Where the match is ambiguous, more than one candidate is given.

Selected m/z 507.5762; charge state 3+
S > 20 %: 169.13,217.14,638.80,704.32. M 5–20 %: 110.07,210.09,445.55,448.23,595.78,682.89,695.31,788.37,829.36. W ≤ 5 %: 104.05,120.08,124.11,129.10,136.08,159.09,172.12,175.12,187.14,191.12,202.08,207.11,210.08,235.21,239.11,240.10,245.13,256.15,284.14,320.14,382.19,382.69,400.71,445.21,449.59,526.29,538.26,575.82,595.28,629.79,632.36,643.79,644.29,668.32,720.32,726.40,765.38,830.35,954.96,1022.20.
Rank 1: LMSNMRPQDSWR (confident, 99%)
Modifications: none
Molecular formula: C63H101N21O19S2
Theoretical neutral mass: 1519.7024 Da
Explained intensity: 60%
Protein match: 5'-3' exoribonuclease 2 (XRN2, Q9H0D6)
Order taken from the database: M5-R6, P7-D9, S10-W11
Interpreted peaks:
ion	m/z
y1	175.12
y3	448.23
y6	788.37
y8²⁺	538.26
y9²⁺	595.28
y10²⁺	638.80
y11²⁺	704.32
b2	245.13
y10-H2O²⁺	629.79
y11-H2O²⁺	695.31
a2	217.14
internal-SN	202.08
imm(M)	104.05
imm(W)	159.09
y9²⁺ isotope	595.78

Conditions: In terms of species, the sample is from Homo sapiens. Experimental condition: strain: U2OS; material: cells; method: Q Exactive HF; fraction: F6. Enzymatic digestion was performed using trypsin. Ions fragmented via HCD.